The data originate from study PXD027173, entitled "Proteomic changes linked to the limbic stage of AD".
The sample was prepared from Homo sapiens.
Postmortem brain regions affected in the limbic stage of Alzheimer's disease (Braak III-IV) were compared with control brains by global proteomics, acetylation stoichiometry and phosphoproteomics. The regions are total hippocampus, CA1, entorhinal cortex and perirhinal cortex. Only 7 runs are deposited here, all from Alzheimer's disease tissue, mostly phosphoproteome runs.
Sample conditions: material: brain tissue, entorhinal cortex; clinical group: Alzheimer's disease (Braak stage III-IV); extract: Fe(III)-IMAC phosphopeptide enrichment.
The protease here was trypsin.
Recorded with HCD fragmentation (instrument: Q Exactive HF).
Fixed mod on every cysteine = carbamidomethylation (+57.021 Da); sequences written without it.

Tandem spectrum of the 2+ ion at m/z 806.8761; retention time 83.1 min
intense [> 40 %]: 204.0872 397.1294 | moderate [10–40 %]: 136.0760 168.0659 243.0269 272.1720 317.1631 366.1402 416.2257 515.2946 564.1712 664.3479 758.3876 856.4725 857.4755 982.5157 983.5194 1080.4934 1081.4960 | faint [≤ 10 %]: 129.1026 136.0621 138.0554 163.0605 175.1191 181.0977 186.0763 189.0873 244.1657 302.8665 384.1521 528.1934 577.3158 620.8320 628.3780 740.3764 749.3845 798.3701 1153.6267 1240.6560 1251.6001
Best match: TSSSGLGS(ph)PMIVGSPR 0.99
Calculated monoisotopic mass: 1611.7328 Da | Precursor mass error: +3.0 ppm | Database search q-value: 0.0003 | Observed mass: 1611.738 Da
Assignments:
y1 175.12
b2 189.09
y2 272.17
y4 416.23
y5 515.29
y6 628.38
y8 856.47
y10-H3PO4 982.52
y10 1080.49